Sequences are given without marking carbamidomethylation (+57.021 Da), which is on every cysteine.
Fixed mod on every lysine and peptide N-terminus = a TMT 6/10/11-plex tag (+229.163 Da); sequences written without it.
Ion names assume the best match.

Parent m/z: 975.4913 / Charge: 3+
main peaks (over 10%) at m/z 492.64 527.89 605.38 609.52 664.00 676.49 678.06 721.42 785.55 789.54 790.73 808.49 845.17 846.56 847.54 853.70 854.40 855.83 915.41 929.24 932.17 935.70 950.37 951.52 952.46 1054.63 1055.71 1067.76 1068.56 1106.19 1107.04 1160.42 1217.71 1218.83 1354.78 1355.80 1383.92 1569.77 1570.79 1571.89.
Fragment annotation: 721.42 is y4, 808.49 is y5, 1569.77 is y11, 785.55 is y11++, 853.70 is y12++, 935.70 is y13++, 1160.42 is y18++, 605.38 is b3, 676.49 is b4, 789.54 is b5, 846.56 is b6, 492.64 is b7++, 1054.63 is b8, 1217.71 is b9, 609.52 is b9++, 1354.78 is b10, 678.06 is b10++, 790.73 is b12++, 855.83 is b13++, 929.24 is b14++, 951.52 is y6-NH3, 527.89 is b8++ or b12+++, 847.54 is b6 isotope, 1055.71 is b8 isotope, 1218.83 is b9 isotope, 1355.80 is b10 isotope, 1570.79 is y11 isotope
Call: YLVALGHAYHPEEFVCSQCGK isolated at M+1 [0.85]; something unlisted [0.15]
Mods: only the fixed ones | Explained intensity: 72% | Species: Homo sapiens | Neutral mass: 2923.452 Da (M+1 peak)

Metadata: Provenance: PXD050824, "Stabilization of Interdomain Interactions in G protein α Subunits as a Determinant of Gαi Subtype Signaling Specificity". Species sampled: Homo sapiens. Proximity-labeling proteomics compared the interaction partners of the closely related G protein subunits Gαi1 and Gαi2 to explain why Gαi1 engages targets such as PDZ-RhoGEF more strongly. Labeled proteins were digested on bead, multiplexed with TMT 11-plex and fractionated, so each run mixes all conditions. The proteins underwent trypsin digestion. Which instrument and fragmentation? Orbitrap Fusion and CID. Fragment m/z values are accurate only to about 0.5.